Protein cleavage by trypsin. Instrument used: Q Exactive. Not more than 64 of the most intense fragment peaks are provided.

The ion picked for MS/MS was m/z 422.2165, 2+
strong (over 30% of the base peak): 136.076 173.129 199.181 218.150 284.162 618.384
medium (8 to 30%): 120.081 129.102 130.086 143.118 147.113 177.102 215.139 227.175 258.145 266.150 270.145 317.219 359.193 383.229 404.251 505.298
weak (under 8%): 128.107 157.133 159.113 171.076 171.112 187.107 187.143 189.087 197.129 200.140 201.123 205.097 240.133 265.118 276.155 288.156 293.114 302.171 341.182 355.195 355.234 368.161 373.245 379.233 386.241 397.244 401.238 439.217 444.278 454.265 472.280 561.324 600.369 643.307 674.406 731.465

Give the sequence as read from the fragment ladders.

The neutral mass calculated from the precursor m/z 422.2165 and charge 2+ is 842.418 Da.

y series, C-terminal residue first, counted from water plus a proton (19.018):
y1 147.113: +128.095 = K
y2 276.155: +129.042 = E
y3 439.217: +163.062 = Y
y5 643.307: +204.090 = possibly F + G
Gap between the last y ion and the whole peptide (MH+): 200.12 = possibly L/I + S, or T + V

Reading the b ions from the N-terminus, with a proton (1.007) as the start:
b2 201.123: +200.116 = possibly L/I + S, or T + V
b3 258.145: +57.022 = G

Across the two ladders, b 258.145 to the complement of y 439.217: 147.07 = F

Result: (200.116 Da)GFYEK, incomplete where a mass is shown.

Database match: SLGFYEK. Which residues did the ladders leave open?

Gap 200.116 -> SL (200.116)
Whole peptide: calculated 842.417 Da, measured 842.418.

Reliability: almost certain
Assignments: [(173.129, "a2"), (136.076, "immonium Y"), (147.113, "y1"), (129.102, "y1-H2O"), (258.145, "b3"), (130.086, "y1-NH3"), (120.081, "immonium F"), (643.307, "y5"), (276.155, "y2"), (201.123, "b2"), (439.217, "y3"), (240.133, "b3-H2O"), (368.161, "int GFY")]